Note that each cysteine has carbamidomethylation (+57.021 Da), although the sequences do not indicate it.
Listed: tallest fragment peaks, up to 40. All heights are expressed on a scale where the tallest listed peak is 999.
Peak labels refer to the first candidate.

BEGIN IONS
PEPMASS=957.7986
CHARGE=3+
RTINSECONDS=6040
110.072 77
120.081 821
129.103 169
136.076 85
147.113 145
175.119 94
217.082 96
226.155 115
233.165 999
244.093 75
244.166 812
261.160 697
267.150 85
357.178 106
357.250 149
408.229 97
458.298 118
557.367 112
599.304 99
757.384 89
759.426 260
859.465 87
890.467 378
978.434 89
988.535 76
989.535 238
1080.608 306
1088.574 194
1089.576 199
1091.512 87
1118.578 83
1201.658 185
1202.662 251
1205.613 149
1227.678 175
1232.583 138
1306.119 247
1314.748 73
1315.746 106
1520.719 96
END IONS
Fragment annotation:
147.11  y(1)
244.17  y(2)
357.25  y(3)
458.30  y(4)
557.37  y(5)
759.43  y(7)
890.47  y(8)
989.54  y(9)
1118.58  y(10)
1205.61  y(11)
1520.72  y(14)
1232.58  y(23)++
1306.12  y(24)++
261.16  b(2)
408.23  b(3)
129.10  y(1)-H2O
226.16  y(2)-H2O
233.17  a(2)
217.08  int(ES)
110.07  Imm-H
120.08  Imm-F
136.08  Imm-Y
Likeliest peptide: IFFSSADGYHLIDAESEVMSDVTLPK - 0.99
Modifications: none
Molecular formula: C129H195N29O43S
Mass error: +1.9 ppm
From protein: Nik-related protein kinase (NRK, Q7Z2Y5)
Location: 1425-1450
Taxon: Homo sapiens
Probably co-isolated: ENLELILTQSVENVGVR (2+), giving y(1) 175.12, b(2) 244.09, b(3) 357.18, b(5) 599.30, y(8) 859.47, y(10) 1088.57, y(11) 1201.66, y(12) 1314.75

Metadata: The specimen is from Homo sapiens. The sample: material: bladder tissue; method: LC-MS/MS, Q Exactive HF. Proteins were cut into peptides with trypsin. Note that fragmentation was by HCD.